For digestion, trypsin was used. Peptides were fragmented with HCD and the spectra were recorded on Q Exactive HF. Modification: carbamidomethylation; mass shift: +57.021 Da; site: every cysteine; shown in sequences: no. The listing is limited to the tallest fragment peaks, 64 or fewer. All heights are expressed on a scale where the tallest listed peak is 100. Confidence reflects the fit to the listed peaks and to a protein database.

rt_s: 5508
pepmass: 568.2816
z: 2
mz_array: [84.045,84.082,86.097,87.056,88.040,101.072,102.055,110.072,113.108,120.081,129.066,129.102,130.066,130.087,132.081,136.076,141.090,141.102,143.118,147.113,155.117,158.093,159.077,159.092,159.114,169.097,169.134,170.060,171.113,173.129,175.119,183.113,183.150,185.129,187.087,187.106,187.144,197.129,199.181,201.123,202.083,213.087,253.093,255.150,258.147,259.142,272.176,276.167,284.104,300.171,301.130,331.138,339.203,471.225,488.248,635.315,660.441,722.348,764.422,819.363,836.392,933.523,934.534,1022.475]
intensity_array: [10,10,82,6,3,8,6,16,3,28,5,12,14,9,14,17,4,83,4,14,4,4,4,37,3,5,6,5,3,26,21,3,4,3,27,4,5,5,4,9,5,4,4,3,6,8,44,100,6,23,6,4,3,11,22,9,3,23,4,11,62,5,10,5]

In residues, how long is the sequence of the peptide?
Length: 9 residues.

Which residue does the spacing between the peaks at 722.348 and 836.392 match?
The gap amounts to 114.044; the matching residue is asparagine (N) at residue mass 114.043.

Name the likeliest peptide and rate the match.
1. LWNSFPDTR [confident]

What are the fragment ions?
175.119 = y1; 276.167 = y2; 488.248 = y4; 635.315 = y5; 722.348 = y6; 836.392 = y7; 1022.475 = y8; 300.171 = b2; 158.093 = y1-NH3; 259.142 = y2-NH3; 471.225 = y4-NH3; 819.363 = y7-NH3; 272.176 = a2; 202.083 = NS internal; 213.087 = PD internal; 301.130 = WN internal; 86.097 = imm L/I; 87.056 = imm N; 88.040 = imm D; 120.081 = imm F; 159.092 = imm W

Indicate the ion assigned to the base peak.
m/z 276.167 is due to y2, that is, the last 2 residues (TR), charge 1+.

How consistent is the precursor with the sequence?
The m/z calculates to 568.2802, so the error is +2.5 ppm.

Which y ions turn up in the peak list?
y1, y2, y4, y5, y6, y7 and y8.